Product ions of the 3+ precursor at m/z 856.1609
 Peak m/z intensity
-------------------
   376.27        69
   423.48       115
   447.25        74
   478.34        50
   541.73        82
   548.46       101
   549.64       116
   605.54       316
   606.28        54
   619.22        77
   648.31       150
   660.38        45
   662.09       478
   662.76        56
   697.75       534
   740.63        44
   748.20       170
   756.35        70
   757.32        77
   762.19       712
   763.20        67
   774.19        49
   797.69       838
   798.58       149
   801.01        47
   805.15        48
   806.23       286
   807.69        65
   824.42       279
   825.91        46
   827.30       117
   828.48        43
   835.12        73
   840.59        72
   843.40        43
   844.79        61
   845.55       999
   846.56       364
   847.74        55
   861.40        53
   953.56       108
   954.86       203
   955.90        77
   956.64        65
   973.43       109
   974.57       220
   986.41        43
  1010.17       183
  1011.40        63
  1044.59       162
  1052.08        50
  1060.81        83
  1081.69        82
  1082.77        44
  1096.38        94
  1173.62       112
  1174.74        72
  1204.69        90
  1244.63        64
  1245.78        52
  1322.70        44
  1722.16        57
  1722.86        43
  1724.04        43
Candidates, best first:
1. [TMT6plex]-RALQAAIQQLAEAQPEATAK[TMT6plex] 99%
Mass error: -1.4 ppm; Bond coverage: 14 of 19; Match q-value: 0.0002; From protein: Stalled ribosome sensor GCN1 (GCN1, Q92616); Position in protein: 68-87; Precursor neutral mass: 2565.461 Da
Labelled peaks: 845.55 y6, 797.69 b13^2, 762.19 b12^2, 697.75 b11^2, 662.09 b10^2, 846.56 y6+i, 605.54 b9^2, 974.57 b16^2, 1010.17 b17^2, 748.20 y5, 1044.59 y8, 423.48 y6^2, 1173.62 y9, 973.43 y7, 953.56 b7, 548.46 y3, 1096.38 b19^2, 1060.81 b18^2, 1081.69 b8, 541.73 b8^2, 619.22 y4, 447.25 y2, 840.59 b6, 1174.74 y9+i, 376.27 y1, 807.69 y13^2, 956.64 y7-17, 1244.63 y10, 1722.16 b14, 861.40 b14^2, 1245.78 y10+i, 1082.77 b8+i, 1322.70 b10

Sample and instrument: Sampled organism(s): Homo sapiens. Sample conditions: fraction: 2. Protease for the digest: trypsin. These are CID spectra acquired on Orbitrap Fusion Lumos. Fragment masses are of low resolution, good to about 0.5 m/z.